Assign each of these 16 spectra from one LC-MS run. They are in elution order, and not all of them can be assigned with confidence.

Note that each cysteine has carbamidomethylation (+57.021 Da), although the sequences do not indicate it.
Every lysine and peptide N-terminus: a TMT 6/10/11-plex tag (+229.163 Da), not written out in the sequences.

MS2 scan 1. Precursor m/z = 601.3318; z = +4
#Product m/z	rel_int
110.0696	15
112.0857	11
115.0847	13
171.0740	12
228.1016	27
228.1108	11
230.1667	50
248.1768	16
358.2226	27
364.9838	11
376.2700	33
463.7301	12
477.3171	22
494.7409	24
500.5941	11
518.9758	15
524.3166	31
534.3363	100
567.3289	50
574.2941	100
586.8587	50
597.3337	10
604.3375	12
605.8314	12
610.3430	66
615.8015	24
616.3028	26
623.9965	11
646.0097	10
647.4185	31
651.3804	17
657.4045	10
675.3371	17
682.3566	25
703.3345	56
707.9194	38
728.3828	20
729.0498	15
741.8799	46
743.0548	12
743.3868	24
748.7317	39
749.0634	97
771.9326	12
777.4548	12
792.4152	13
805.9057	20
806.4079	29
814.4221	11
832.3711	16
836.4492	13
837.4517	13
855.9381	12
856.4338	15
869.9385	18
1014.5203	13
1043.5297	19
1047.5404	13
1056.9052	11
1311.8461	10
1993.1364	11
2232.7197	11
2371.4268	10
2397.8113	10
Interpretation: QTDEERLELRQQIGTK, very high
Formula: C96[13C]8H178N28[15N]2O34
Bonds covered: 13 of 15
Source protein: Phosphatase and actin regulator 1 (Phactr1, Q2M3X8)
Organism: Mus musculus
Precursor neutral mass: 2401.298 Da
What each peak is:
y1+: 376.2700
y2+: 477.3171
y3+: 534.3363
y4+: 647.4185
y8++: 586.8587
y9++: 651.3804
y10++: 707.9194
y11+++: 524.3166
y12+++: 567.3289
y13+++: 610.3430
b1+: 358.2226
b3+: 574.2941
b4+: 703.3345
b5+: 832.3711
b6++: 494.7409
b8++: 615.8015
b10+++: 500.5941
b11++: 814.4221
y11-NH3++: 777.4548
b10-NH3++: 741.8799
b11-NH3++: 805.9057
b12-NH3++: 869.9385
a4+: 675.3371
imm R-NH3: 112.0857
whole tag: 230.1667
b8++ 13C: 616.3028
b11-NH3++ 13C: 806.4079

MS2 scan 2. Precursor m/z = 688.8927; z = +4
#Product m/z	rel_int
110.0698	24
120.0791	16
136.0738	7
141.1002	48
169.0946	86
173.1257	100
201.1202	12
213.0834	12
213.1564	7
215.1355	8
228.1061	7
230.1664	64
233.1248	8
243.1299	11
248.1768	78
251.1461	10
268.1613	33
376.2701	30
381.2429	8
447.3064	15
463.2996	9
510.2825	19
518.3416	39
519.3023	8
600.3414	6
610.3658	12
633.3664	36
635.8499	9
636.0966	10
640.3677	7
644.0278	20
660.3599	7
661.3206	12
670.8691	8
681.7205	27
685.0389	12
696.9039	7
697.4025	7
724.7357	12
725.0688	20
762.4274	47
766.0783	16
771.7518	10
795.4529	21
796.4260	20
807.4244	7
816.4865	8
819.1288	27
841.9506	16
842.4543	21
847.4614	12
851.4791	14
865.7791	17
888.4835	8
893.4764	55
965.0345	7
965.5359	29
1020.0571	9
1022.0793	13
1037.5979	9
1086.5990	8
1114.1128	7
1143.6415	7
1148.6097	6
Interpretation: SIPAVLEIPSKEHPYDAAK, high
Formula: C118[13C]12H209N26[15N]3O35
Bonds covered: 6 of 18
Source protein: V-type proton ATPase subunit F (Atp6v1f, Q9D1K2)
Organism: Mus musculus
Precursor neutral mass: 2751.542 Da
What each peak is:
y1+: 376.2701
y2+: 447.3064
y3+: 518.3416
y4+: 633.3664
y5+: 796.4260
y6+: 893.4764
y11-H2O++: 841.9506
y14-NH3++: 1020.0571
internal-PAV: 268.1613
internal-IPAV: 381.2429
internal-PAVLE: 510.2825
imm H: 110.0698
imm Y: 136.0738
whole tag: 230.1664
y11-H2O++ 13C: 842.4543

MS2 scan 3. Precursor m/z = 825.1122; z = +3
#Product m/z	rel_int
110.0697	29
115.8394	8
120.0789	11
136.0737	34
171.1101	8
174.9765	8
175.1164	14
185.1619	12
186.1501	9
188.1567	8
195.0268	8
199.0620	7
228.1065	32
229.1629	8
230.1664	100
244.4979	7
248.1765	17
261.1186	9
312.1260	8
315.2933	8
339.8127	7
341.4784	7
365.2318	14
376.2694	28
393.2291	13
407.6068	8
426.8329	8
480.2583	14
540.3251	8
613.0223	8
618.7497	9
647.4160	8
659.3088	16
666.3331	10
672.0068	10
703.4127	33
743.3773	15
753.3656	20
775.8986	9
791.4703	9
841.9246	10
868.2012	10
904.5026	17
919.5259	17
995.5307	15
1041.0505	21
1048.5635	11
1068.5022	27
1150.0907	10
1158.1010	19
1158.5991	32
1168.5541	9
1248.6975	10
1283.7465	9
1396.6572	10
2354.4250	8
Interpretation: YSWSVTDKEGAGSSALK, very high
Formula: C102[13C]12H180N23[15N]3O34
Bonds covered: 10 of 16
Source protein: Spermatid perinuclear RNA-binding protein (Strbp, Q91WM1)
Organism: Mus musculus
Precursor neutral mass: 2472.315 Da
What each peak is:
y1+: 376.2694
y4+: 647.4160
y6+: 791.4703
y8+: 919.5259
y9+: 1048.5635
y10++: 703.4127
y14++: 904.5026
y16++: 1041.0505
b1+: 393.2291
b2+: 480.2583
b3+: 666.3331
b4+: 753.3656
b7+: 1068.5022
b11++: 841.9246
a1+: 365.2318
imm Y: 136.0737
whole tag: 230.1664

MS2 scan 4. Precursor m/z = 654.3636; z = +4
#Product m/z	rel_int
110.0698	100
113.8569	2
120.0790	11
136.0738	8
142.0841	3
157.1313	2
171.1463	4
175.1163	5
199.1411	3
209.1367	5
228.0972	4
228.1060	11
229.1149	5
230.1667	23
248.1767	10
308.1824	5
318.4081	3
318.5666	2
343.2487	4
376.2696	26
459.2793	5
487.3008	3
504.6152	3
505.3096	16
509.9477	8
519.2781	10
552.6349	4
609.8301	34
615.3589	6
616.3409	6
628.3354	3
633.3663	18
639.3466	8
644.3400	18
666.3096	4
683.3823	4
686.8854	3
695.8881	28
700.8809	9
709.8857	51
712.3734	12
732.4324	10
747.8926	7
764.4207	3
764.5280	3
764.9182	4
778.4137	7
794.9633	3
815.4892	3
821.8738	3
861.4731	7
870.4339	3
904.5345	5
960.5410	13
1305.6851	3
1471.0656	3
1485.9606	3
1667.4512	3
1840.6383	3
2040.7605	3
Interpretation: IKGCWDSIHVVEVQEK, very high
Formula: C109[13C]12H195N26[15N]3O32S
Bonds covered: 12 of 15
Source protein: F-actin-capping protein subunit beta (Capzb, P47757)
Organism: Mus musculus
Precursor neutral mass: 2613.425 Da
What each peak is:
y1+: 376.2696
y2+: 505.3096
y3+: 633.3663
y4+: 732.4324
y5+: 861.4731
y6+: 960.5410
b1+: 343.2487
b4++: 459.2793
b6++: 609.8301
b7+: 1305.6851
b8++: 709.8857
b9++: 778.4137
b9+++: 519.2781
b12+++: 628.3354
y2-H2O+: 487.3008
y3-H2O+: 615.3589
y3-NH3+: 616.3409
y3-H2O++: 308.1824
y11-NH3++: 747.8926
b7-H2O++: 644.3400
b8-H2O++: 700.8809
internal-VV-CO: 171.1463
internal-VV: 199.1411
internal-VE: 229.1149
imm H: 110.0698
whole tag: 230.1667

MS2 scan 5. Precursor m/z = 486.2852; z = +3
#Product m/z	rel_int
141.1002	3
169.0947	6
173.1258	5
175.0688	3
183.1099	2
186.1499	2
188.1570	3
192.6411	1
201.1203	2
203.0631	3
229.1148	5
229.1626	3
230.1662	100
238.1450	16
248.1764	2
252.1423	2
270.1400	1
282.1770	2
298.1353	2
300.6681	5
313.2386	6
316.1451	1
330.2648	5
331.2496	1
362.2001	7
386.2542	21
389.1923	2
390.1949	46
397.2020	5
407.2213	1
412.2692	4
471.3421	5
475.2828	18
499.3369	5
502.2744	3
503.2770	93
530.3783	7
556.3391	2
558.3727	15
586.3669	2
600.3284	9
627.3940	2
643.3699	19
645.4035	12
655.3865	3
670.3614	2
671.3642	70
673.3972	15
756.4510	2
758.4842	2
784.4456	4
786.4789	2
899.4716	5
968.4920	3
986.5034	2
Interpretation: CLPPDLVGK, moderate
Precursor neutral mass: 1455.834 Da
What each peak is:
b1+: 390.1949
b2+: 503.2770
b3+: 600.3284
a1+: 362.2001
a2+: 475.2828

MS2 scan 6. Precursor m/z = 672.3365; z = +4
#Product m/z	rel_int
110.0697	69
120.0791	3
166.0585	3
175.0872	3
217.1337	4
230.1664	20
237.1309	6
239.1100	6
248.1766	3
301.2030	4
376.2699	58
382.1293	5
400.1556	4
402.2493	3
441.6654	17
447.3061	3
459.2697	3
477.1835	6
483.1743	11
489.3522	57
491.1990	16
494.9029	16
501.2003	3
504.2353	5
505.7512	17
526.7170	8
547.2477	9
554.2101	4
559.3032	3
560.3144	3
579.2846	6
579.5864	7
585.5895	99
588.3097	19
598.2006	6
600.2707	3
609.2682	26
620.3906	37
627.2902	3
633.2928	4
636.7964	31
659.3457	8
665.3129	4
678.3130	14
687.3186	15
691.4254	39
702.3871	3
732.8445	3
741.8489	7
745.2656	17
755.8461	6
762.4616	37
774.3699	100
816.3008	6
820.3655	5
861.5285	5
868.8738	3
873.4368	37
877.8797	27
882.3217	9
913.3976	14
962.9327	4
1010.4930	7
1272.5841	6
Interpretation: ATGEADVHFDTHEDAVAAMLK, very high
Formula: C111[13C]8H186N28[15N]2O38S
Bonds covered: 20 of 20
Source protein: G-rich sequence factor 1 (Grsf1, Q8C5Q4)
Organism: Mus musculus
Precursor neutral mass: 2685.317 Da
What each peak is:
y1+: 376.2699
y2+: 489.3522
y3+: 620.3906
y4+: 691.4254
y5+: 762.4616
y6+: 861.5285
b1+: 301.2030
b2+: 402.2493
b3+: 459.2697
b4+: 588.3097
b5+: 659.3457
b6+: 774.3699
b7+: 873.4368
b8+: 1010.4930
b8++: 505.7512
b9++: 579.2846
b10+: 1272.5841
b10++: 636.7964
b11++: 687.3186
b12++: 755.8461
b12+++: 504.2353
b13++: 820.3655
b13+++: 547.2477
b14++: 877.8797
b14+++: 585.5895
b15++: 913.3976
b15+++: 609.2682
b16++: 962.9327
b11-H2O++: 678.3130
b14-H2O++: 868.8738
a4+: 560.3144
internal-VH: 237.1309
internal-TH: 239.1100
internal-HED: 382.1293
internal-HFD: 400.1556
internal-DTHE: 483.1743
internal-HFDT: 501.2003
imm H: 110.0697
imm F: 120.0791
whole tag: 230.1664

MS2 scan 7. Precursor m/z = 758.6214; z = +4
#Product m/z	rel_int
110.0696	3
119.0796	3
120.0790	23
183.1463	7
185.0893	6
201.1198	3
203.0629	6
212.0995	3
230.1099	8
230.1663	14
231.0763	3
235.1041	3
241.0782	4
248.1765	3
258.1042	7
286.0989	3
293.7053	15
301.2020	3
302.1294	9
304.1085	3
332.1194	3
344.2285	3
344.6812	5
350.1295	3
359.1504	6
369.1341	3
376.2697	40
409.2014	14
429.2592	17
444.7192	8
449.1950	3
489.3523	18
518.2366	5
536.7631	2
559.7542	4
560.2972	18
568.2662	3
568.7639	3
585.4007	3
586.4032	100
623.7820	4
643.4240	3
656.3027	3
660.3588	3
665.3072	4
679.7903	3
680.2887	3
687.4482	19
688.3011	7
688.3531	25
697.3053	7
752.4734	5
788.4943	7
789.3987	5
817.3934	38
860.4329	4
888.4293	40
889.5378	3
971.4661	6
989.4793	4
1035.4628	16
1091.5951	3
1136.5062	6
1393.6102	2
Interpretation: AQMQEAM(+15.99)TQEVSDVFSDTTTPIK, very high
Formula: C123[13C]8H213N29[15N]2O46S2
Bonds covered: 16 of 22
Source protein: Vinculin (Vcl, Q64727)
Organism: Mus musculus
Precursor neutral mass: 3030.456 Da
What each peak is:
y1+: 376.2697
y2+: 489.3523
y3+: 586.4032
y3++: 293.7053
y4+: 687.4482
y4++: 344.2285
y5+: 788.4943
y6+: 889.5378
y8+: 1091.5951
b1+: 301.2020
b2+: 429.2592
b3+: 560.2972
b4+: 688.3531
b5+: 817.3934
b6+: 888.4293
b7+: 1035.4628
b8+: 1136.5062
b10+: 1393.6102
y10-H2O++: 660.3588
b7-CH4SO+: 971.4661
a5+: 789.3987
a6+: 860.4329
internal-SD: 203.0629
internal-TQ-H2O: 212.0995
internal-TQ: 230.1099
internal-FS: 235.1041
internal-QE: 258.1042
internal-SDT-H2O: 286.0989
internal-VSD: 302.1294
internal-SDT: 304.1085
internal-FSD-H2O: 332.1194
internal-FSD: 350.1295
internal-TQE: 359.1504
internal-SDVF: 449.1950
imm F: 120.0790
whole tag: 230.1663

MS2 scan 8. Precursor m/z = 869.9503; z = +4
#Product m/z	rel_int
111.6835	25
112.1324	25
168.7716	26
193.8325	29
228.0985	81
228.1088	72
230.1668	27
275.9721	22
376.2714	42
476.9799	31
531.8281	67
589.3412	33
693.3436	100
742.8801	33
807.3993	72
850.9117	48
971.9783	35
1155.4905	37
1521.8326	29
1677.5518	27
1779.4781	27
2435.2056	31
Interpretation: IREYFGGFGEVESIELPM(+15.99)DNKTNK, high
Formula: C147[13C]12H249N34[15N]3O47S
Bonds covered: 8 of 23
Source protein: Heterogeneous nuclear ribonucleoprotein D0 (Hnrnpd, Q60668)
Organism: Mus musculus
Precursor neutral mass: 3475.772 Da
What each peak is:
y1+: 376.2714
y5++: 531.8281
y6++: 589.3412
b10++: 693.3436
b11++: 742.8801
b12++: 807.3993
b13++: 850.9117
b15++: 971.9783
whole tag: 230.1668

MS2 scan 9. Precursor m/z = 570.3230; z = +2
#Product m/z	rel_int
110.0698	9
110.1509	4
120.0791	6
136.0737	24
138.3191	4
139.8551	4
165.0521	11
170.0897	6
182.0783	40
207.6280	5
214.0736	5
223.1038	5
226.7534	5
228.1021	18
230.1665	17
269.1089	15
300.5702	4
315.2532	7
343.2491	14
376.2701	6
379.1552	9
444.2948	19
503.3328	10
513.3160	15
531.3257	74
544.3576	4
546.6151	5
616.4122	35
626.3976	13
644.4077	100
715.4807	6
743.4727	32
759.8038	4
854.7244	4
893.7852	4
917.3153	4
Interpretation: LTSLVQSY, very high
Formula: C49[13C]4H87N10[15N]O16
Bonds covered: 7 of 7
Source protein: Regulator of G-protein signaling 7 (Rgs7, O54829)
Organism: Mus musculus
Precursor neutral mass: 1138.631 Da
What each peak is:
y1+: 182.0783
y2+: 269.1089
b1+: 343.2491
b2+: 444.2948
b3+: 531.3257
b4+: 644.4077
b5+: 743.4727
y3-H2O+: 379.1552
b3-H2O+: 513.3160
b4-H2O+: 626.3976
a1+: 315.2532
a3+: 503.3328
a4+: 616.4122
a5+: 715.4807
imm Y: 136.0737
whole tag: 230.1665

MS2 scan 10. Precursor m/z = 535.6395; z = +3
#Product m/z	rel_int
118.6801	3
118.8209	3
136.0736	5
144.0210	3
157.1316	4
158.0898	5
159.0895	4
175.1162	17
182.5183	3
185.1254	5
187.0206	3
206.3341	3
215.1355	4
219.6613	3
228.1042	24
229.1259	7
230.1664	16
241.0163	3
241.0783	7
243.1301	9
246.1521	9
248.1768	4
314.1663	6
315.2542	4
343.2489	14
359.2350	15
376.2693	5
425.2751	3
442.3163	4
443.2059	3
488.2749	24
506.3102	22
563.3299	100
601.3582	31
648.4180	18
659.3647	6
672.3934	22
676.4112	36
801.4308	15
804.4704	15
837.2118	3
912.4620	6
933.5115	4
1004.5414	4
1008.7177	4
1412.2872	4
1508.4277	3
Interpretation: LYGLQEALEIAR, very high
Formula: C70[13C]4H122N17[15N]O21
Bonds covered: 11 of 11
Source protein: Transcription factor 20 (Tcf20, Q9EPQ8)
Organism: Mus musculus
Precursor neutral mass: 1603.897 Da
What each peak is:
y1+: 175.1162
y2+: 246.1521
y3+: 359.2350
y4+: 488.2749
y5+: 601.3582
y6+: 672.3934
y7+: 801.4308
b1+: 343.2489
b2+: 506.3102
b3+: 563.3299
b4+: 676.4112
b5+: 804.4704
b6+: 933.5115
b7+: 1004.5414
y1-NH3+: 158.0898
y2-NH3+: 229.1259
y8-NH3+: 912.4620
a1+: 315.2542
a4+: 648.4180
internal-AL-CO: 157.1316
internal-AL: 185.1254
internal-LE-CO: 215.1355
internal-LE: 243.1301
internal-EAL: 314.1663
internal-EALE: 443.2059
imm Y: 136.0736
whole tag: 230.1664

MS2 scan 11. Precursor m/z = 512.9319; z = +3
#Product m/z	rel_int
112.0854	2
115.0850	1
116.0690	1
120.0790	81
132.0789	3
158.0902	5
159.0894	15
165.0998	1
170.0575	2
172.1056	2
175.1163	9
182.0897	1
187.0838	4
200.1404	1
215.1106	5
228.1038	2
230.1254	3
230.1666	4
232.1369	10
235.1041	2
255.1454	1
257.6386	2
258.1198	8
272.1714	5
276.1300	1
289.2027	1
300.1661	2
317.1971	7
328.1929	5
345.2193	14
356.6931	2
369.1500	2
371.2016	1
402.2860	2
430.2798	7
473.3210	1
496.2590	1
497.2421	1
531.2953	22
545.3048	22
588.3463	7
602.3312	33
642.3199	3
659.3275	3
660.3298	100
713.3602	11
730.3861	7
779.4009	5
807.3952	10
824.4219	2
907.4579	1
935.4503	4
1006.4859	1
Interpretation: SLDDFQAWLGR, very high
Formula: C67[13C]4H106N17[15N]O20
Bonds covered: 10 of 10
Source protein: Spectrin beta chain (Sptbn2, Q68FG2)
Organism: Mus musculus
Precursor neutral mass: 1535.774 Da
What each peak is:
y1+: 175.1163
y2+: 232.1369
y3+: 345.2193
y4+: 531.2953
y5+: 602.3312
y6+: 730.3861
b1+: 317.1971
b2+: 430.2798
b3+: 545.3048
b4+: 660.3298
b5+: 807.3952
b6+: 935.4503
b7+: 1006.4859
y1-NH3+: 158.0902
y2-NH3+: 215.1106
y3-NH3+: 328.1929
y4-NH3++: 257.6386
y6-NH3+: 713.3602
b4-H2O+: 642.3199
a1+: 289.2027
a2+: 402.2860
a5+: 779.4009
a6+: 907.4579
internal-AW-CO: 230.1254
internal-AW: 258.1198
internal-WL-CO: 272.1714
internal-FQ: 276.1300
internal-WL: 300.1661
internal-AWL: 371.2016
imm R-NH3: 112.0854
imm F: 120.0790
imm W: 159.0894
whole tag: 230.1666

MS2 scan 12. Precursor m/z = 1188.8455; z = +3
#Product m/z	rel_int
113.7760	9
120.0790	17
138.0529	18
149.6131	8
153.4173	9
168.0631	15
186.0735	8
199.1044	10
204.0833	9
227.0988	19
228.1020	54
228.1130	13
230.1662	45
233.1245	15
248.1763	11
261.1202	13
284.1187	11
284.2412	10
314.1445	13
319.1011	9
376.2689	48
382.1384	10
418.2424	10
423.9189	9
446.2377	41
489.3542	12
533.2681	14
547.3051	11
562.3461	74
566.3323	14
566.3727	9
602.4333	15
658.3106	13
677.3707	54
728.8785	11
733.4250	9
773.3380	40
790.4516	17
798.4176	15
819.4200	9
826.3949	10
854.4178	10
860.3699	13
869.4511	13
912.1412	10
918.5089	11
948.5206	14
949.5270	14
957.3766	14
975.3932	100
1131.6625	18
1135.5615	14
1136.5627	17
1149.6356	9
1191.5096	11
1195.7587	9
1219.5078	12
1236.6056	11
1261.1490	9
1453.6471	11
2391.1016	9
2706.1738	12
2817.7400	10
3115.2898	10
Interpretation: SEPDDSDPFSFDGPEIM(+15.99)GCTGCQIDWK, very high
Formula: C147[13C]8H228N34[15N]2O54S3
Bonds covered: 14 of 26
Source protein: Nucleosome assembly protein 1-like 1 (Nap1l1, P28656)
Organism: Mus musculus
Precursor neutral mass: 3563.515 Da
What each peak is:
y1+: 376.2689
y2+: 562.3461
y3+: 677.3707
y4+: 790.4516
y5+: 918.5089
y7+: 1135.5615
y8+: 1236.6056
y10+: 1453.6471
b2+: 446.2377
b4+: 658.3106
b5+: 773.3380
b6+: 860.3699
b7+: 975.3932
b9+: 1219.5078
b7-H2O+: 957.3766
a2+: 418.2424
a9+: 1191.5096
internal-EP-CO: 199.1044
internal-EP: 227.0988
internal-IM(+15.99): 261.1202
internal-GPE: 284.1187
internal-GCT: 319.1011
imm F: 120.0790
whole tag: 230.1662
y7+ 13C: 1136.5627

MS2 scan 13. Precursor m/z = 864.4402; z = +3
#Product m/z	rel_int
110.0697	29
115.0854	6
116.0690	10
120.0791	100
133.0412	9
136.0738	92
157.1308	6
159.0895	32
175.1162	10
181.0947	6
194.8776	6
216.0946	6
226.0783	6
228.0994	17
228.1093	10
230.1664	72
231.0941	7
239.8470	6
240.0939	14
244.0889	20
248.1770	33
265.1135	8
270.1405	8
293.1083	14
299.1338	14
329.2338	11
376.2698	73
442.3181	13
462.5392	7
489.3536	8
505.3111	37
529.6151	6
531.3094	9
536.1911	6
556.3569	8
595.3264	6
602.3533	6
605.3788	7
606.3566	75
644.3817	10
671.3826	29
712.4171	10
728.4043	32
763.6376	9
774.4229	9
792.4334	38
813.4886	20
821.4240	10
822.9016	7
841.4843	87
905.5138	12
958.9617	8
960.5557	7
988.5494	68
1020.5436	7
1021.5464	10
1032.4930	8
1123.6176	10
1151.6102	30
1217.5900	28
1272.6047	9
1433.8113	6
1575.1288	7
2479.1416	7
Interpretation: VINDGLFYYEQDLWTEK, very high
Formula: C116[13C]8H181N23[15N]2O35
Bonds covered: 14 of 16
Source protein: La-related protein 1 (Larp1, Q6ZQ58)
Organism: Mus musculus
Precursor neutral mass: 2590.299 Da
What each peak is:
y1+: 376.2698
y2+: 505.3111
y3+: 606.3566
y4+: 792.4334
y5+: 905.5138
y6+: 1020.5436
b1+: 329.2338
b2+: 442.3181
b3+: 556.3569
b4+: 671.3826
b5+: 728.4043
b6+: 841.4843
b7+: 988.5494
b8+: 1151.6102
y4-H2O+: 774.4229
a6+: 813.4886
a7+: 960.5557
a8+: 1123.6176
internal-QD-CO: 216.0946
internal-TE: 231.0941
internal-QD: 244.0889
internal-YE-CO: 265.1135
internal-YE: 293.1083
internal-YEQD: 536.1911
imm F: 120.0791
imm Y: 136.0738
imm W: 159.0895
whole tag: 230.1664

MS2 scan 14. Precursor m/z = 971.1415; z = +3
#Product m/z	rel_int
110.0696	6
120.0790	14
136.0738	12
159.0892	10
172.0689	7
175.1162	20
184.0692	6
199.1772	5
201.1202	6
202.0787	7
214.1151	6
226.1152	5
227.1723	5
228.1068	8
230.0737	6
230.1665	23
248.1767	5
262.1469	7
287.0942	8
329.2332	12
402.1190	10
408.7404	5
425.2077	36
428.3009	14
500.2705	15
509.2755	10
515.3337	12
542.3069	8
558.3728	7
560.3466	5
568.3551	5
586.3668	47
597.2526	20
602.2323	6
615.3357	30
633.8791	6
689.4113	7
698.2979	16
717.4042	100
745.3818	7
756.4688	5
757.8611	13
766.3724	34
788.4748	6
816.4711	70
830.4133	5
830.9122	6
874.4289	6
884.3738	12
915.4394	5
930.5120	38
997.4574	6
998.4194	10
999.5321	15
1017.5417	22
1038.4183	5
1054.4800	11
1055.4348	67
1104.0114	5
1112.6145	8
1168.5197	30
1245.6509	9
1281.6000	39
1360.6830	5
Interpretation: VVSAMVNSLDDNGVLIGNWTGDYSR, very high
Formula: C123[13C]4H200N33[15N]O42S
Bonds covered: 20 of 24
Source protein: Protein-glutamine gamma-glutamyltransferase K (Tgm1, Q9JLF6)
Organism: Mus musculus
Precursor neutral mass: 2910.403 Da
What each peak is:
y1+: 175.1162
y2+: 262.1469
y3+: 425.2077
y5+: 597.2526
y6+: 698.2979
y7+: 884.3738
y8+: 998.4194
y9+: 1055.4348
y10+: 1168.5197
y11+: 1281.6000
b1+: 329.2332
b2+: 428.3009
b3+: 515.3337
b4+: 586.3668
b5+: 717.4042
b6+: 816.4711
b7+: 930.5120
b8+: 1017.5417
b10+: 1245.6509
b11+: 1360.6830
y9-NH3+: 1038.4183
b4-H2O+: 568.3551
b8-H2O+: 999.5321
b9-H2O+: 1112.6145
a4+: 558.3728
a5+: 689.4113
a6+: 788.4748
internal-NG: 172.0689
internal-NS-H2O: 184.0692
internal-LI-CO: 199.1772
internal-SL: 201.1202
internal-NS: 202.0787
internal-VN: 214.1151
internal-LI: 227.1723
internal-DN: 230.0737
internal-DNG: 287.0942
internal-DDNG: 402.1190
imm Y: 136.0738
imm W: 159.0892
whole tag: 230.1665

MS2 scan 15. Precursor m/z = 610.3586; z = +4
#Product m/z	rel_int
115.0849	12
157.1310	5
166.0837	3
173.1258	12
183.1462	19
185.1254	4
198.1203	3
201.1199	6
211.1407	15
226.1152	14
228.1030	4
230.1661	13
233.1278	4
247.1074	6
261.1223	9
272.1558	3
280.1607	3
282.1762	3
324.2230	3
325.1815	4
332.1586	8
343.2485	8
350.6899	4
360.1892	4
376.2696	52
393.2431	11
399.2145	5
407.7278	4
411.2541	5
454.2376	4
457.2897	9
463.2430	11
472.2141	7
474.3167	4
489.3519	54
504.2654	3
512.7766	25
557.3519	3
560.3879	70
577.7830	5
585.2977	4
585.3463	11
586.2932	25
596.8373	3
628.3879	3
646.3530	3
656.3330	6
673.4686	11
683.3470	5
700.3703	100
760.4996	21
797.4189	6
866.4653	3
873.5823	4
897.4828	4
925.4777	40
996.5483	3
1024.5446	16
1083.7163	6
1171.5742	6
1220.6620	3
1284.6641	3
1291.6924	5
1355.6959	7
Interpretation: INQDPQVM(+15.99)LAPLISIALK, very high
Formula: C105[13C]8H194N24[15N]2O30S
Bonds covered: 16 of 17
Source protein: Phosphoglucomutase-1 (Pgm1, Q9D0F9)
Organism: Mus musculus
Precursor neutral mass: 2437.405 Da
What each peak is:
y1+: 376.2696
y2+: 489.3519
y3+: 560.3879
y4+: 673.4686
y5+: 760.4996
y6+: 873.5823
y8+: 1083.7163
b1+: 343.2485
b2+: 457.2897
b3+: 585.3463
b4+: 700.3703
b5+: 797.4189
b6+: 925.4777
b7+: 1024.5446
b8+: 1171.5742
b9+: 1284.6641
b10+: 1355.6959
b4-NH3+: 683.3470
b9-CH4SO+: 1220.6620
b10-CH4SO+: 1291.6924
a3+: 557.3519
a6+: 897.4828
a7+: 996.5483
internal-LA-CO: 157.1310
internal-IS-CO: 173.1258
internal-PL-CO: 183.1462
internal-LA: 185.1254
internal-PQ-CO: 198.1203
internal-IS: 201.1199
internal-PL: 211.1407
internal-PQ: 226.1152
internal-M(+15.99)L-CO: 233.1278
internal-VM(+15.99): 247.1074
internal-M(+15.99)L: 261.1223
internal-SIA: 272.1558
internal-LAP: 282.1762
internal-PLI: 324.2230
internal-PQV: 325.1815
internal-M(+15.99)LA: 332.1586
internal-VM(+15.99)L: 360.1892
internal-PLIS: 411.2541
internal-PQVM(+15.99): 472.2141
internal-PQVM(+15.99)L: 585.2977
internal-PQVM(+15.99)LA: 656.3330
whole tag: 230.1661

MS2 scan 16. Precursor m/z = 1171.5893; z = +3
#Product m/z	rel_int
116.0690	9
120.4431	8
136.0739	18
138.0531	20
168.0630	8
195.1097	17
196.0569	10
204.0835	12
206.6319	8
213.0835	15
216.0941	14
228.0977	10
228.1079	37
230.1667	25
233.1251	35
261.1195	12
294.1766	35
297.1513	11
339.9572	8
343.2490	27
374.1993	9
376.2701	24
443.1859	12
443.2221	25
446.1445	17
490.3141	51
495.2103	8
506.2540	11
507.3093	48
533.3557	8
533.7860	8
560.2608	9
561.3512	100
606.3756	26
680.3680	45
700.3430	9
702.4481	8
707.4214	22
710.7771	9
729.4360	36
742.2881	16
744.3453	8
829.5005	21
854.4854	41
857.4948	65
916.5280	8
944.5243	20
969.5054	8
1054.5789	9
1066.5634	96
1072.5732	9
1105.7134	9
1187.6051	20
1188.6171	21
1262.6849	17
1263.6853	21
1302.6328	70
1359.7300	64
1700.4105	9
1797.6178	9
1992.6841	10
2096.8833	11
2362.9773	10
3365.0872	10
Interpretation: LFAPAQSQDDPYLSIYDPPVPDFTVMK, very high
Formula: C158[13C]8H248N32[15N]2O47S
Bonds covered: 18 of 26
Source protein: Mannose-6-phosphate isomerase (Mpi, Q924M7)
Organism: Mus musculus
Precursor neutral mass: 3511.746 Da
What each peak is:
y1+: 376.2701
y2+: 507.3093
y3+: 606.3756
y4+: 707.4214
y5+: 854.4854
y6+: 969.5054
y7+: 1066.5634
y7++: 533.7860
y9+: 1262.6849
y10+: 1359.7300
y10++: 680.3680
b1+: 343.2490
b2+: 490.3141
b3+: 561.3512
b5+: 729.4360
b6+: 857.4948
b7+: 944.5243
b8+: 1072.5732
b9+: 1187.6051
b10+: 1302.6328
b8-H2O+: 1054.5789
a3+: 533.3557
a6+: 829.5005
a7+: 916.5280
internal-PP: 195.1097
internal-DP: 213.0835
internal-QS: 216.0941
internal-PY-CO: 233.1251
internal-PY: 261.1195
internal-PPV: 294.1766
internal-PAQ: 297.1513
internal-PYL: 374.1993
internal-SQDD: 446.1445
internal-PPVPD: 506.2540
internal-PDFTV: 560.2608
imm Y: 136.0739
whole tag: 230.1667
b9+ 13C: 1188.6171
y9+ 13C: 1263.6853

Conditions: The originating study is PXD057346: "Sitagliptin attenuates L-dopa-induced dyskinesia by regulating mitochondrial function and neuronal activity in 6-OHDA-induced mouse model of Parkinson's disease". The analysed material came from Mus musculus. Sample conditions: run type: fraction series; material: striatum; mixed conditions: vehicle + L-dopa and sitagliptin + L-dopa; fraction: fraction 11. Proteolysis was carried out with trypsin. Spectra were acquired by HCD fragmentation; the instrument was Orbitrap Exploris 240.